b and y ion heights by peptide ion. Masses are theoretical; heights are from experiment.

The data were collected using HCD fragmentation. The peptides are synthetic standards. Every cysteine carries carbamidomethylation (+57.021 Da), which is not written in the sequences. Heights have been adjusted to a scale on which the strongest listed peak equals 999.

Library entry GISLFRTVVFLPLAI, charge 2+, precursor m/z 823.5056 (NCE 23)
203.1390 70 y2
316.2231 16 y3
371.2289 44 b4
413.2758 998 y4
526.3599 161 y5
560.8293 108 b10^2
617.3713 249 b11^2
665.8977 382 b12^2
673.4283 62 y6
674.3984 26 b6
722.4398 186 b13^2
757.9583 228 b14^2
874.5145 84 b8
973.5829 209 b9
1120.6514 291 b10
1233.7354 999 b11
1443.8722 35 b13

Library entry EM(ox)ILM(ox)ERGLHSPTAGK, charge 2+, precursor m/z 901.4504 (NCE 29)
275.1714 210 y3
277.0853 130 b2
390.1693 134 b3
473.2718 999 y5
560.3038 661 y6
665.3181 152 b11^2
697.3628 145 y7
764.3683 135 b13^2
799.8869 139 b14^2
1242.5969 206 b10
1329.6290 378 b11

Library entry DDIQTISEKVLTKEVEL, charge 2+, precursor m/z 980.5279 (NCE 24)
132.1019 63 y1
344.1452 162 b3
472.2038 211 b4
573.2515 229 b5
617.3505 280 y5
686.3356 167 b6
718.3981 181 y6
800.9250 750 b14^2
808.9589 261 y14^2
831.4822 281 y7
850.4593 804 b15^2
865.5009 444 y15^2
914.9806 999 b16^2
923.0144 213 y16^2
930.5506 103 y8
1058.6456 111 y9
1129.5735 183 b10
1242.6576 207 b11
1274.7202 264 y11
1343.7053 103 b12

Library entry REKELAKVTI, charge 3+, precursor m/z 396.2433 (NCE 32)
132.1019 815 y1
207.6266 22 b3^2
233.1496 450 y2
272.1479 622 b4^2
286.1510 616 b2
328.6899 220 b5^2
332.2180 65 y3
364.2085 100 b6^2
414.2459 999 b3
428.2560 667 b7^2
460.3130 127 y4
477.7902 578 b8^2
528.3140 303 b9^2
531.3501 422 y5
543.2885 650 b4
644.4341 69 y6
656.3726 173 b5
727.4097 602 b6
855.5047 222 b7

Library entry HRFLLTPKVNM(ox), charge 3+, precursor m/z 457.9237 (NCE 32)
147.5873 41 b2^2
166.0532 827 y1
221.1215 195 b3^2
277.6635 585 b4^2
280.0962 166 y2
294.1673 140 b2
302.6598 169 y5^2
334.2056 560 b5^2
379.1646 98 y3
384.7294 266 b6^2
433.2558 33 b7^2
441.2357 159 b3
497.3033 60 b8^2
507.2596 116 y4
546.8375 177 b9^2
554.3198 870 b4
603.8589 72 b10^2
604.3123 999 y5
617.8525 33 y10^2
667.4039 643 b5
705.3600 234 y6
768.4515 249 b6
818.4440 37 y7
993.5992 23 b8

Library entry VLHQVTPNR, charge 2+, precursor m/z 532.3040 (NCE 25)
175.1190 18 y1
213.1598 29 b2
350.2187 192 b3
386.2146 72 y3
426.2278 999 y7^2
478.2773 91 b4
482.7698 122 y8^2
487.2623 142 y4
577.3456 84 b5
586.3307 177 y5
678.3933 44 b6
714.3893 256 y6
851.4482 71 y7
889.4890 5 b8

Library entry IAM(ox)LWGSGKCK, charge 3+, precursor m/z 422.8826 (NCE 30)
147.1128 187 y1
185.1284 179 b2
290.1496 36 y5^2
307.1435 268 y2
318.6603 52 y6^2
332.1638 333 b3
411.7000 149 y7^2
435.2384 43 y3
468.2420 197 y8^2
492.2599 137 y4
541.7597 229 y9^2
577.2783 368 y10^2
579.2919 170 y5
636.3134 999 y6
822.3927 775 y7
935.4767 439 y8

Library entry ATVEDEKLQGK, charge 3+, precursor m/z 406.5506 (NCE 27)
147.1128 48 y1
173.0921 295 b2
204.1343 187 y2
223.1421 4 y4^2
272.1605 4 b3
287.1896 21 y5^2
332.1928 108 y3
351.7109 152 y6^2
401.2031 14 b4
409.2243 211 y7^2
445.2769 188 y4
473.7456 590 y8^2
516.2300 4 b5
523.2798 999 y9^2
536.2695 9 b10^2
573.3719 105 y5
573.8037 354 y10^2
702.4145 102 y6
817.4414 320 y7
946.4840 290 y8
1045.5524 4 y9

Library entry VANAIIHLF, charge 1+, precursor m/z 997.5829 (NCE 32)
356.1928 847 b4
416.2292 999 y3
469.2769 674 b5
529.3133 294 y4
582.3610 269 b6
719.4199 907 b7
832.5040 510 b8

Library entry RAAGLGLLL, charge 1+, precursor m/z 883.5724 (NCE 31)
228.1455 199 b2
245.1860 245 y2
299.1826 121 b3
526.3096 183 b6
639.3937 375 b7
752.4777 999 b8

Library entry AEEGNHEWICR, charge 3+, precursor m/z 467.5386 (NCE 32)
175.1190 225 y1
201.0870 515 b2
335.1496 410 y2
448.2337 445 y3
450.7109 516 y6^2
507.7323 105 y7^2
536.2431 359 y8^2
600.7643 611 y9^2
634.3130 999 y4
665.2856 235 y10^2
763.3556 827 y5
900.4145 236 y6
1071.4789 58 y8

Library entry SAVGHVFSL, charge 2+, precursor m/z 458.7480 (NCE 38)
110.0706 770 imm. H
132.1019 999 y1
159.0764 852 b2
219.1339 626 y2
258.1448 26 b3
315.1663 28 b4
452.2252 836 b5
465.2708 41 y4
551.2936 448 b6
602.3297 60 y5
659.3511 59 y6
698.3621 118 b7
758.4196 43 y7